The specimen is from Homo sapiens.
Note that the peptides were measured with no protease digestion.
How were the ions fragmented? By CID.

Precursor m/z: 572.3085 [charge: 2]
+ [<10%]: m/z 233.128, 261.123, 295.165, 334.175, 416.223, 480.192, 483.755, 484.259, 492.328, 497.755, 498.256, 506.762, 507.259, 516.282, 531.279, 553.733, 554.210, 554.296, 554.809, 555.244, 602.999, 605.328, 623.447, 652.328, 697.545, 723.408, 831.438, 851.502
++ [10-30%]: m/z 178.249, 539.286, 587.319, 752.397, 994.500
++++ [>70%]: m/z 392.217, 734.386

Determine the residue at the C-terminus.
L/I (leucine or isoleucine).

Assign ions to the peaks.
233.128 = internal PY-CO | 261.123 = internal PY | 295.165 = y2 | 392.217 = y3 | 416.223 = b7-H2O^2+ | 497.755 = b8-H2O^2+ | 498.256 = b8-H2O^2+ 13C | 506.762 = b8^2+ | 516.282 = b4-H2O | 539.286 = y4 | 587.319 = b5-H2O | 605.328 = b5 | 723.408 = y6 | 734.386 = b6-H2O | 752.397 = b6 | 831.438 = b7-H2O | 851.502 = y7 | 994.500 = b8-H2O

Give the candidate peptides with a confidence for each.
EYKIAFPYL
Match probability: 0.99
Other candidates: none in contention